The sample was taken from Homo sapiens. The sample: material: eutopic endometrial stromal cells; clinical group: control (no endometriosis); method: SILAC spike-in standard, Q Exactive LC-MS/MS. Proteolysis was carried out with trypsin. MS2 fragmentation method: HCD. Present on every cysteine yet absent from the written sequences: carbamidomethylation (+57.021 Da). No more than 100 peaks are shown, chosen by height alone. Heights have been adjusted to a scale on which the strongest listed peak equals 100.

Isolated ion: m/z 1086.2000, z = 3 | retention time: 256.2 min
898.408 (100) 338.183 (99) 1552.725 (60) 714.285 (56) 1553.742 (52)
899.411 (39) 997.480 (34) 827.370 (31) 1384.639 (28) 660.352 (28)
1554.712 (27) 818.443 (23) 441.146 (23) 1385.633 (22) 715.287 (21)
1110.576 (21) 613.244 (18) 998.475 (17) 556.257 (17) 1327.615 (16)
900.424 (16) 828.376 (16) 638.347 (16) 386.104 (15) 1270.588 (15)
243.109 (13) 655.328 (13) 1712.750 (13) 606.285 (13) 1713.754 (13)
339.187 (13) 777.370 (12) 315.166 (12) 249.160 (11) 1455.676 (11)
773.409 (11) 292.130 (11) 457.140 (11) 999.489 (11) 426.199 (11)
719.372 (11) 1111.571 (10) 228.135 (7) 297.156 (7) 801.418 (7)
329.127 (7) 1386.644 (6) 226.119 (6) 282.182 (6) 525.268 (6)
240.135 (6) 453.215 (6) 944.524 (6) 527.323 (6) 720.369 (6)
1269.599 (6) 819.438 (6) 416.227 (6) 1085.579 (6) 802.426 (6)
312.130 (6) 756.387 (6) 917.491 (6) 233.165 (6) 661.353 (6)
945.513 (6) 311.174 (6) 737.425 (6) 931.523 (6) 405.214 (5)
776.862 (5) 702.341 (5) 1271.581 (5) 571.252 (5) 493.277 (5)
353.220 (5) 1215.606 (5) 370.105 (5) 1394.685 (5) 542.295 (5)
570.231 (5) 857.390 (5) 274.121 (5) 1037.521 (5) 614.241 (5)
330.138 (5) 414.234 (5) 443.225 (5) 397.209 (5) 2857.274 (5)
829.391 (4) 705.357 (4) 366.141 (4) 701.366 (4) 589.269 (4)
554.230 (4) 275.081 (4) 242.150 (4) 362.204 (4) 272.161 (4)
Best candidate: LYQSNLVLVSAIN(deam)GACPAGGCLVALTCDYR (fairly high, 95%)
PTMs: deamidation on N13; Molecular formula: C140H226N38O45S3; Precursor error: +1.7 ppm; Backbone bonds with an ion: 19 of 29; Protein match: Enoyl-CoA delta isomerase 1, mitochondrial (ECI1, P42126); Location: 135-164; Organism: Homo sapiens; Measured neutral mass: 3255.578 Da; Stretches of unproven order: L1-Q3, S4-N5, V9-A15, Y29-R30
Peak identities:
- int PAG, 226.119
- int NL, 228.135
- a2, 249.160
- int SAI, 272.161
- int CL, 274.121
- int GGC, 275.081
- int YQ, 292.130
- int SNL-18, 297.156
- int SNL, 315.166
- int ACP, 329.127
- y2, 338.183
- y2 M+1, 339.187
- b3, 405.214
- int SNLV, 414.234
- int QSNL, 443.225
- y3, 453.215
- int PAGGCL, 556.257
- b5-17, 589.269
- b5, 606.285
- y4, 613.244
- b6-18, 701.366
- b6-17, 702.341
- y5, 714.285
- y5 M+1, 715.287
- b6, 719.372
- b6 M+1, 720.369
- y14^2, 776.862
- b7-17, 801.418
- b7-17 M+1, 802.426
- b7, 818.443
- y6, 827.370
- y6 M+1, 828.376
- y7, 898.408
- y7 M+1, 899.411
- b8, 931.523
- y8, 997.480
- y8 M+1, 998.475
- y9, 1110.576
- y9 M+1, 1111.571
- y24^2, 1269.599
- y10, 1270.588
- y10 M+1, 1271.581
- y11, 1327.615
- y12, 1384.639
- y12 M+1, 1385.633
- y12 M+2, 1386.644
- y13, 1455.676
- y14, 1552.725
- y15, 1712.750
- y15 M+1, 1713.754